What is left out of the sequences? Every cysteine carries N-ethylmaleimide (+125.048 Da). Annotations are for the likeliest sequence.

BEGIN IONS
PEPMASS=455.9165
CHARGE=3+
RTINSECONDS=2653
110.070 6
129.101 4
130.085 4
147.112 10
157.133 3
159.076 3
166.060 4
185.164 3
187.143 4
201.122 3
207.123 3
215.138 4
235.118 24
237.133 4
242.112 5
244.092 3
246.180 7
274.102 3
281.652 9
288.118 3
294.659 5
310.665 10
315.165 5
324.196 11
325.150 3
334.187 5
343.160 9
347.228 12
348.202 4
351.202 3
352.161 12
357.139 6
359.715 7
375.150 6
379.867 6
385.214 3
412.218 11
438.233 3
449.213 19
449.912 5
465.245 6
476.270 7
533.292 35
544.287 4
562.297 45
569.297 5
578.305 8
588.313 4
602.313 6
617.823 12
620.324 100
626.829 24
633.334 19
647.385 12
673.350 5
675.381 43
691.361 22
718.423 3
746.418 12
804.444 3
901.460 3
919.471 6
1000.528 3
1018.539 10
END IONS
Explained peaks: 147.112 [y1]; 246.180 [y2]; 347.228 [y3]; 476.270 [y4]; 533.292 [y5]; 620.324 [y6]; 310.665 [y6(2+)]; 691.361 [y7]; 804.444 [y8]; 919.471 [y9]; 1018.539 [y10]; 578.305 [y11(2+)]; 626.829 [y12(2+)]; 348.202 [b3]; 562.297 [b5]; 281.652 [b5(2+)]; 675.381 [b6]; 746.418 [b7]; 129.101 [y1-H2O]; 130.085 [y1-NH3]; 602.313 [y6-H2O]; 673.350 [y7-H2O]; 901.460 [y9-H2O]; 1000.528 [y10-H2O]; 569.297 [y11-H2O(2+)]; 617.823 [y12-H2O(2+)]; 544.287 [b5-H2O]; 647.385 [a6]; 718.423 [a7]; 449.912 [prec-H2O(3+)]; 159.076 [int AS]; 201.122 [int TV]; 207.123 [int PH-CO]; 235.118 [int PH]; 237.133 [int HV]; 274.102 [int SGE]; 288.118 [int GET]; 334.187 [int PHV]; 352.161 [int HVD]; 375.150 [int SGET]; 449.213 [int PHVD]; 465.245 [int HVDL]; 633.334 [int PHVDLA]; 110.070 [immonium H]
Proposed sequence: IPHVDLASGETVK
Match confidence: almost certain, 98%
Also possible: none close
Mods: none
Formula: C60H100N16O20
Calculated monoisotopic mass: 1364.7300 Da
Precursor mass error: -1.7 ppm
Share of listed intensity explained: 85%
Bonds covered: 12 of 12
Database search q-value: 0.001
Order not shown by the fragments: none

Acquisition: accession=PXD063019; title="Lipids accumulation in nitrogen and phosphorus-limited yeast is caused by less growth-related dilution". The study's record names Yarrowia lipolytica and Rhodotorula toruloides. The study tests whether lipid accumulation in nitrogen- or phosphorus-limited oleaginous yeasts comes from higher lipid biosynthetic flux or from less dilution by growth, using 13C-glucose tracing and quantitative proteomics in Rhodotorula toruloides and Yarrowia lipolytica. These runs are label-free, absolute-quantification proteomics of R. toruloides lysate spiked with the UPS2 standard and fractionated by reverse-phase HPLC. Recorded for this sample: strain: IFO0880; material: cells; method: label-free data-dependent acquisition, Orbitrap Fusion Lumos. Cleaved with trypsin. How were the ions fragmented? By HCD.